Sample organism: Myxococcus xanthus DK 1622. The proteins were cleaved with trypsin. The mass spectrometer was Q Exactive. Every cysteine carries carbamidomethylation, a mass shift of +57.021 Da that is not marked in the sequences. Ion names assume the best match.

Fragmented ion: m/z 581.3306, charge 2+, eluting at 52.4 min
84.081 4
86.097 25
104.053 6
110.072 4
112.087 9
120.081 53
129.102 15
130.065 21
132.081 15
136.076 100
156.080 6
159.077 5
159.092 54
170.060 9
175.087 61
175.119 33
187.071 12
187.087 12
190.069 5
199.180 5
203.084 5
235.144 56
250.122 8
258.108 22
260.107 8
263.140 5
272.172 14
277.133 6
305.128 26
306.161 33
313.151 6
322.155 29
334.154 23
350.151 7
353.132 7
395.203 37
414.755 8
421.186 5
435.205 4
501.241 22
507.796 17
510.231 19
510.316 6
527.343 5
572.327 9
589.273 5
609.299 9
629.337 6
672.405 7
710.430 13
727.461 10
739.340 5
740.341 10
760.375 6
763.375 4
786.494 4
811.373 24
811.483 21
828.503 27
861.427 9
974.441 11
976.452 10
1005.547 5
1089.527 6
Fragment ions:
- 175.119: y1 +R
- 272.172: y2 +P
- 527.343: y4 +VR
- 727.461: y6 +SL
- 828.503: y7 +T
- 414.755: y7++
- 507.796: y8++ +W
- 334.154: b2 +FW
- 435.205: b3 +T
- 510.316: y4-NH3
- 710.430: y6-NH3
- 811.483: y7-NH3
- 306.161: a2
- 572.327: precursor-H2O++
- 86.097: imm. L/I
- 112.087: imm. R-NH3
- 120.081: imm. F
- 159.092: imm. W
Call: FWTSLVRPR
Confidence: 0.99
Also possible: none in contention
Elemental formula: C55H84N16O12 | Precursor mass error: +1.0 ppm | Intensity explained: 35% | Backbone bonds with an ion: 6 of 8 | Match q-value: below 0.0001 | Source protein: Peptidase, S9B (Dipeptidyl peptidase IV) subfamily (MXAN_6038, Q1CZK0) | Protein's organism: Myxococcus xanthus | Precursor neutral mass: 1160.647 Da | Residues whose order the peaks leave open: S4-L5, V6-R7